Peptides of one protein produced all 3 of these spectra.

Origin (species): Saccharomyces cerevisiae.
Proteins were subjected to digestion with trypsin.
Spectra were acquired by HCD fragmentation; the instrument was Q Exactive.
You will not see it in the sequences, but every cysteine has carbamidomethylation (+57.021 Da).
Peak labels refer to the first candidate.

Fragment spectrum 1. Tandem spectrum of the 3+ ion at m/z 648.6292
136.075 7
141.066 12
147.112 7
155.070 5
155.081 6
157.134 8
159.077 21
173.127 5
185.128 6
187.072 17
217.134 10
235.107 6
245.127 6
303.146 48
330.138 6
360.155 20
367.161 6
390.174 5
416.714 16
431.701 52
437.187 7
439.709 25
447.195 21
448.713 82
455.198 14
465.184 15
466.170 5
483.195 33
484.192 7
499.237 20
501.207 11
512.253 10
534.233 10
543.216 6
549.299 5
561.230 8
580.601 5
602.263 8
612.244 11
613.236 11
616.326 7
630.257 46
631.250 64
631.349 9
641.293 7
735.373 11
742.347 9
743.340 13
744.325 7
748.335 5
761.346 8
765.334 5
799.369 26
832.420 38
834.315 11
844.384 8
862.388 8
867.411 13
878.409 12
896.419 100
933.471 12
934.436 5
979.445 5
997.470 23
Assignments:
| m/z | ion |
|---|---|
| 147.112 | y1 +K |
| 512.253 | y4 +FM(ox)A |
| 641.293 | y5 +E |
| 742.347 | y6 +T |
| 799.369 | y7 +G |
| 896.419 | y8 +P |
| 448.713 | y8++ |
| 997.470 | y9 +T |
| 499.237 | y9++ |
| 187.072 | b2 +GE |
| 834.315 | b8 |
| 735.373 | y7-CH4SO |
| 832.420 | y8-CH4SO |
| 878.409 | y8-H2O |
| 416.714 | y8-CH4SO++ |
| 439.709 | y8-H2O++ |
| 933.471 | y9-CH4SO |
| 979.445 | y9-H2O |
| 748.335 | y14-H2O++ |
| 159.077 | a2 |
| 360.155 | internal-PFD |
| 561.230 | internal-PFDSN |
First choice: GEPFDSNSITPGTEFM(ox)AK
Confidence: 99%

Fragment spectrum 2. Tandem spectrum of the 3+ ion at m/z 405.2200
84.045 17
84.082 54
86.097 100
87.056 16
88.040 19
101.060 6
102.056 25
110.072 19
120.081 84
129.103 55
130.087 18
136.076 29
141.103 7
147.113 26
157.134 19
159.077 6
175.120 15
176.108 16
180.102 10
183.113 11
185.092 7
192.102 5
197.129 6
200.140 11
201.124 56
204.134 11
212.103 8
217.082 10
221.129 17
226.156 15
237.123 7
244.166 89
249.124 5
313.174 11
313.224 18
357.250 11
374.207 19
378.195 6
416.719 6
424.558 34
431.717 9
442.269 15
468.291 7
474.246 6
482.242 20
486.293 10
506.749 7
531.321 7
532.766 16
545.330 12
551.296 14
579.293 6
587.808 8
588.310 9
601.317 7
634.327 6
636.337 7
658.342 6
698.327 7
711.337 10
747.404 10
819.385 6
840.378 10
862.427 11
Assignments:
| m/z | ion |
|---|---|
| 147.113 | y1 +K |
| 244.166 | y2 +P |
| 357.250 | y3 +I |
| 486.293 | y4 +E |
| 601.317 | y5 +D |
| 658.342 | y6 +G |
| 200.140 | b2 +KA |
| 313.224 | b3 +I |
| 442.269 | b4 +E |
| 129.103 | y1-H2O |
| 130.087 | y1-NH3 |
| 226.156 | y2-H2O |
| 183.113 | b2-NH3 |
| 711.337 | b7-NH3 |
| 840.378 | b8-NH3 |
| 84.045 | E-H2O immonium |
| 84.082 | K-NH3 immonium |
| 86.097 | L/I immonium |
| 87.056 | N immonium |
| 88.040 | D immonium |
| 102.056 | E immonium |
First choice: KAIENGDEIPK
Confidence: 99%

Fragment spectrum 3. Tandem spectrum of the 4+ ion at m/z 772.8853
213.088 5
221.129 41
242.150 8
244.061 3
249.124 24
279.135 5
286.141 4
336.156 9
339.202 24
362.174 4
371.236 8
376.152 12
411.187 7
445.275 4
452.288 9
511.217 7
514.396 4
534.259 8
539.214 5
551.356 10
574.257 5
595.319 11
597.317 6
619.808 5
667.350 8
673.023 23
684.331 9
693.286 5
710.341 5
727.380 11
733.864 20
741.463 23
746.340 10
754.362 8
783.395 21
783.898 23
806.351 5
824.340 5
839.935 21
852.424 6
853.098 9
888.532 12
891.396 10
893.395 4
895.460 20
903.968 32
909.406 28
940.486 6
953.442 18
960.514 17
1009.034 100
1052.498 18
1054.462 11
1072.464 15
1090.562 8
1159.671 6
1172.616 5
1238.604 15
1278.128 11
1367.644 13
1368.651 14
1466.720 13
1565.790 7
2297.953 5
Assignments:
| m/z | ion |
|---|---|
| 595.319 | y4 |
| 710.341 | y5 +D |
| 953.442 | y7 +NE |
| 1052.498 | y8 +V |
| 1238.604 | y10 +SV |
| 619.808 | y10++ |
| 1367.644 | y11 +E |
| 684.331 | y11++ |
| 1466.720 | y12 +V |
| 733.864 | y12++ |
| 1565.790 | y13 +V |
| 783.395 | y13++ |
| 839.935 | y14++ +L |
| 903.968 | y15++ +Q |
| 960.514 | y16++ +L |
| 1009.034 | y17++ +P |
| 673.023 | y17+++ |
| 1090.562 | y18++ +Y |
| 727.380 | y18+++ |
| 1278.128 | y21++ +PDY |
| 852.424 | y21+++ |
| 249.124 | b2 +TF |
| 336.156 | b3 +S |
| 534.259 | b5 +PT |
| 746.340 | b7 +PD |
| 909.406 | b8 +Y |
| 1072.464 | b9 +Y |
| 411.187 | y6-H2O++ |
| 895.460 | y15-NH3++ |
| 1368.651 | y23-NH3++ |
| 891.396 | b8-H2O |
| 1054.462 | b9-H2O |
| 221.129 | a2 |
| 213.088 | internal-PD |
| 242.150 | internal-LQ |
| 286.141 | internal-SPT |
| 339.202 | internal-PLQ |
| 376.152 | internal-PDY |
| 452.288 | internal-PLQL |
| 539.214 | internal-PDYY |
| 551.356 | internal-PLQLV |
| 783.898 | y13++ isotope |
First choice: TFSPTPDYYPLQLVVESVVNEDERYK
Confidence: 99%

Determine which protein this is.
5'-3' exoribonuclease 1 (XRN1, P22147).